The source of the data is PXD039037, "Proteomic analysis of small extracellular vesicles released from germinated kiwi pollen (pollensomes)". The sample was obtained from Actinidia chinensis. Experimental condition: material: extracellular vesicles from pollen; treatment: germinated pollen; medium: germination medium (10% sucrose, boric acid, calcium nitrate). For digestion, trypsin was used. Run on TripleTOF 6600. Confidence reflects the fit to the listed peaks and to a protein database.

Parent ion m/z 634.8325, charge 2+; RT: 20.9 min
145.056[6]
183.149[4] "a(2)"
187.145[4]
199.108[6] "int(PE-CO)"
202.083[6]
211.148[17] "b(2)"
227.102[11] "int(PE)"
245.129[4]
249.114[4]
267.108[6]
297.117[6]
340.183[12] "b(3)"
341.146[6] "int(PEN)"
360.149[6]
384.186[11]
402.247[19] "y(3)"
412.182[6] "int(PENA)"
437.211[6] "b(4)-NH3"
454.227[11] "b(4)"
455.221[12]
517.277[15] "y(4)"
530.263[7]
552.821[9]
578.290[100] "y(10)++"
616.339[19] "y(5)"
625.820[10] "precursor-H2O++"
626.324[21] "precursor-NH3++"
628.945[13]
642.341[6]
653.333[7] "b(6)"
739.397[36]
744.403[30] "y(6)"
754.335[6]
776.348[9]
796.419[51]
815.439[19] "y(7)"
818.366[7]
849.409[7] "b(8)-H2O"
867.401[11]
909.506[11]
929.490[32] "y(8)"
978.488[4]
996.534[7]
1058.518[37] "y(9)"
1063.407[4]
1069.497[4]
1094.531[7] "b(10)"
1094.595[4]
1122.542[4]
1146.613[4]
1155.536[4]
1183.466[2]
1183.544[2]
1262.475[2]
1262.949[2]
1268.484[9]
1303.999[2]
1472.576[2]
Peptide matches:
- LPENAQVDQVR (prob. 0.99)
PTMs: none; Monoisotopic mass: 1267.6521 Da; Intensity explained: 59%; Bonds covered: 9 of 10; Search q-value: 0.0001; From protein: Alpha crystallin/Hsp20 domain protein (CEY00_Acc27772, A0A2R6PLF5); Protein positions: 95-105; Species: Actinidia chinensis; Order not fixed by the main ion series: Q9-V10